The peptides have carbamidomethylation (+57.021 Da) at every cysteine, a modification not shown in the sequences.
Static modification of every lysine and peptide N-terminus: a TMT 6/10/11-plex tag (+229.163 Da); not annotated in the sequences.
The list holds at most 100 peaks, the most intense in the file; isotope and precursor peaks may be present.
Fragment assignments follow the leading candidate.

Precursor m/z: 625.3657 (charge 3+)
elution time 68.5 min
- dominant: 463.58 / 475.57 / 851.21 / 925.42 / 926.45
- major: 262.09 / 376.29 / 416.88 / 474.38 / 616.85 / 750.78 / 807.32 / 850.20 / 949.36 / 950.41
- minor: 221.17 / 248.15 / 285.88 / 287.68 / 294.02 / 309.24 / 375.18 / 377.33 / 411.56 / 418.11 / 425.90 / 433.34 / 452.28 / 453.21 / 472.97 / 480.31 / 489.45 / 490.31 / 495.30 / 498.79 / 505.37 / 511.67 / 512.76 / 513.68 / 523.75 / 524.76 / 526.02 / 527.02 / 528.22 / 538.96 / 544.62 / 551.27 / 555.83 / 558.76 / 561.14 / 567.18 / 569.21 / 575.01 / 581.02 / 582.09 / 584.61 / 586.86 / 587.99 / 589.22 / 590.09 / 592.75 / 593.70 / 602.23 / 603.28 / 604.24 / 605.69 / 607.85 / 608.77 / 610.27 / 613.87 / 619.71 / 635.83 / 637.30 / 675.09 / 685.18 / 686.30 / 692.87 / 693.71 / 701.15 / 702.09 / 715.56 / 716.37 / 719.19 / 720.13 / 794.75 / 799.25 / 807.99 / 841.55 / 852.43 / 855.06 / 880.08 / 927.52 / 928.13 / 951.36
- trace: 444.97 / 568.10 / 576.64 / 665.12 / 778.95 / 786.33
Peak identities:
ion	m/z
y2	262.09
y3	375.18
y8^2+	463.58
y4 or b2	474.38
b7^2+	475.57
y9^2+	512.76
b8^2+	523.75
y5	602.23
y6	715.56
b5	719.19
b12^2+	750.78
b13^2+	807.32
b6 or b14^2+	850.20
y8	925.42
b7	949.36
b7 isotope	950.41
Likeliest peptide: MITGSMVPLLQVISR
Confidence: 99%
Mods: only the fixed ones
Chemical formula: C80[13C]4H149N20[15N]O22S2
Theoretical neutral mass: 1873.0732 Da
Precursor mass error: +1.1 ppm
Share of listed intensity explained: 43%
Measured neutral mass: 1873.075 Da

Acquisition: The sample was obtained from Homo sapiens. The sample: material: cells (streptavidin-enriched proximity-labeled proteins); genotype: doxycycline-inducible AT1R-APEX overexpression; extract: biotin-streptavidin enrichment; method: TMT multiplexed labeling, Orbitrap. Protein cleavage by trypsin. MS2 fragmentation method: CID. Fragment m/z values are accurate only to about 0.5.